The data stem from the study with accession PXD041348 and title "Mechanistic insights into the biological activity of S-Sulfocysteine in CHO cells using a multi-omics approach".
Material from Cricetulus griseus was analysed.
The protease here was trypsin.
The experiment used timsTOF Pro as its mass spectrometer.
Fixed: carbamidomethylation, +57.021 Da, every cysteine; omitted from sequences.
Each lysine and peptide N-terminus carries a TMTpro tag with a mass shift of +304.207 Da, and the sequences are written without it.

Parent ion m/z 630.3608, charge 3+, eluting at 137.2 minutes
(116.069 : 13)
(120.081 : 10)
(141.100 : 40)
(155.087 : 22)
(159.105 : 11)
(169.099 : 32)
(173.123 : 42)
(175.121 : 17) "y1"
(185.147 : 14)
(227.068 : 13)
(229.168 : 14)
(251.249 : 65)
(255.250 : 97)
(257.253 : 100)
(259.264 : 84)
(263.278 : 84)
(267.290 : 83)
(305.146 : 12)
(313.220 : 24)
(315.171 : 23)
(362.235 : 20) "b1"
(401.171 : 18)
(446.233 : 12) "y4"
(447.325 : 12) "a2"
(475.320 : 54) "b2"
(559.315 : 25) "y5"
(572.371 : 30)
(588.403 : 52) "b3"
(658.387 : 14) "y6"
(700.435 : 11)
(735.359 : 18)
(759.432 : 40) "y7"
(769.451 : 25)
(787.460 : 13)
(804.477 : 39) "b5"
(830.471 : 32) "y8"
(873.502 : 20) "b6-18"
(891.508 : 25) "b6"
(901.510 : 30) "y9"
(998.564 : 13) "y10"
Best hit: GLLTDSPAATVLAEAR
Conf.: 99%
Chemical formula: C76[13C]7H142N20[15N]2O27
Monoisotopic mass: 1888.0590 Da
Precursor error: +0.8 ppm
Matched intensity: 31%
Bond coverage: 12 of 15
Neutral mass: 1888.061 Da
Residues whose order the peaks leave open: T4-D5, A13-A15